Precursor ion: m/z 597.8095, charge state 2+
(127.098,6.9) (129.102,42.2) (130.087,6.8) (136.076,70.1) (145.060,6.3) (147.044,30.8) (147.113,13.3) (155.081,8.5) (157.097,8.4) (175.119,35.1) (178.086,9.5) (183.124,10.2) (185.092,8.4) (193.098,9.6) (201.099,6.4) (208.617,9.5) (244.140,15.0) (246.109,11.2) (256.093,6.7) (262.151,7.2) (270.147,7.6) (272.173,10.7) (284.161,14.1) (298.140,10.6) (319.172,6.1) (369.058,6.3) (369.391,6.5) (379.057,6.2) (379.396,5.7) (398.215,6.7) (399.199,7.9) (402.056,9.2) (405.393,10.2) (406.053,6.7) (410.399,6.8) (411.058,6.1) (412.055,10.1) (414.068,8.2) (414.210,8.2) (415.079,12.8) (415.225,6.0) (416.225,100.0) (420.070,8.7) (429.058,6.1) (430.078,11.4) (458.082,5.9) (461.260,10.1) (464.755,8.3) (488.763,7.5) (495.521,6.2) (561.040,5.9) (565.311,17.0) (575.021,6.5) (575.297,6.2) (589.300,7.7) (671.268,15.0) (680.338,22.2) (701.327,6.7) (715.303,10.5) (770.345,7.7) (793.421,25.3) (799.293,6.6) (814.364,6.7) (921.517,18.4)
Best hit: [+57.0215]-SEKLDFKDR, probability 55% / SE[+57.0215]KLDFKDR, probability 35%
The site of the modification is ambiguous.
Organism: Homo sapiens
Observed mass: 1193.604 Da
Peaks accounted for (first sequence):
y1	175.119
y4	565.311
y5	680.338
y6	793.421
y7	921.517
y7 2+	461.260
b1	145.060
b2-H2O	256.093
a2	246.109
precursor-NH3 2+	589.300

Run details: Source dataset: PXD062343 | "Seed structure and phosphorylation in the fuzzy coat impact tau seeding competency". Organism of origin: Homo sapiens. Experimental condition: treatment: SAPK4 (MAPK13) kinase. Digestion: trypsin. Recorded with HCD fragmentation (instrument: Orbitrap Exploris 480).